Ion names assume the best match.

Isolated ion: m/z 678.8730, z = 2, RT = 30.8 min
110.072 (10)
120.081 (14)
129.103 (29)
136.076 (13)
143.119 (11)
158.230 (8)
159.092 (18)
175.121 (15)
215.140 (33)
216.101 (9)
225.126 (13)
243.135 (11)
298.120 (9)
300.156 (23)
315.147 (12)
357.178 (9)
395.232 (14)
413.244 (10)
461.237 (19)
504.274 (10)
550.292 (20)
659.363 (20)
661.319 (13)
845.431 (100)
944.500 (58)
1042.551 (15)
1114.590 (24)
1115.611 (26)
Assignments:
mz,ion
175.121,y1 +R
659.363,y5
845.431,y7 +GE
944.500,y8 +V
1114.590,y10 +GL
243.135,b2 +EI
300.156,b3 +G
413.244,b4 +L
225.126,b2-H2O
395.232,b4-H2O
215.140,a2
315.147,internal QW
357.178,internal VGEA
159.092,W immonium
Rank 1: EIGLVGEAQWVR [99%]
Modified residues: none | Precursor error: +8.6 ppm | Bond coverage: 6 of 11 | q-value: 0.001 | Measured neutral mass: 1355.731 Da

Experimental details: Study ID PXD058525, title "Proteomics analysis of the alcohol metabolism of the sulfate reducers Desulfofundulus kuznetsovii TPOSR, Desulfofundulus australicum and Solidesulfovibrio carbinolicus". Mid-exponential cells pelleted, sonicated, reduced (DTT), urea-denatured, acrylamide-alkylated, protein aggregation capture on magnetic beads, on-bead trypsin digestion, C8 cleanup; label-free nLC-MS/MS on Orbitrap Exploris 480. Recorded for this sample: material: cells; genotype: wild type; treatment: electron donor: ethanol; dose: 20 mM; medium: sulfate basal medium with cobalt and vitamin B12; time: mid-exponential phase. Digestion of the proteins employed trypsin. Fragmentation by HCD; spectra measured on Orbitrap Exploris 480.